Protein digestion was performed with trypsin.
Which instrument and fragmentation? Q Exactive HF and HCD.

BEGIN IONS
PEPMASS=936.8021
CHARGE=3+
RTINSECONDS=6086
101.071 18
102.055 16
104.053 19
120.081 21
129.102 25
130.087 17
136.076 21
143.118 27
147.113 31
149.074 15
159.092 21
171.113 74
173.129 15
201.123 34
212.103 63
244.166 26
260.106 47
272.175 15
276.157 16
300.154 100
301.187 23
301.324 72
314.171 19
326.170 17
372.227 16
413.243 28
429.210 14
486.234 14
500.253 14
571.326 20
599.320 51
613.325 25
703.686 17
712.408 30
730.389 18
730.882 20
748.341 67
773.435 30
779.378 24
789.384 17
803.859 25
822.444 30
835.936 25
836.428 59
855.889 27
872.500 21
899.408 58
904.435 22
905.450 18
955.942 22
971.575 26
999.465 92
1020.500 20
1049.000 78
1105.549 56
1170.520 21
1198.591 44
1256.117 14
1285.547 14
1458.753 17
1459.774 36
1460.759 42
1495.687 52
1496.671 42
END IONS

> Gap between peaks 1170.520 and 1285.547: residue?
The interval measures 115.027 and matches aspartate (D), residue mass 115.027.

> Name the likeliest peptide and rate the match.
VAEIWIVSLSSQPIDHEDSAMQAGPK
Match confidence: 99%

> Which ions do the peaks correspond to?
101.071 is imm(Q) | 102.055 is imm(E) | 104.053 is imm(M) | 129.102 is y1-H2O | 130.087 is y1-NH3 | 143.118 is a2 | 147.113 is y1 | 159.092 is imm(W) | 171.113 is b2 | 173.129 is SL-CO internal | 201.123 is SL internal | 244.166 is y2 | 260.106 is MQ internal | 300.154 is b3 | 301.187 is y3 | 314.171 is AEI internal | 326.170 is PID internal | 372.227 is y4 | 413.243 is b4 | 429.210 is EIW internal | 500.253 is AEIW internal | 571.326 is a5 | 599.320 is b5 | 712.408 is b6 | 748.341 is y14++ | 789.384 is y8 | 803.859 is y15-NH3++ | 855.889 is y16++ | 899.408 is y17++ | 955.942 is y18++ | 999.465 is y19++ | 1049.000 is y20++ | 1105.549 is y21++ | 1170.520 is y11 | 1198.591 is y22++ | 1285.547 is y12 | 1495.687 is y14

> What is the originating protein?
Phosphofurin acidic cluster sorting protein 2 (Pacs2, Q3V3Q7), residues 136 to 161.

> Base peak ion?
mz=300.154; ion=b3; description=the first 3 residues (VAE), charge 1+

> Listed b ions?
b2, b3, b4, b5 and b6.

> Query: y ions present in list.
y1, y2, y3, y4, y8, y11, y12, y14, y16, y17, y18, y19, y20, y21 and y22.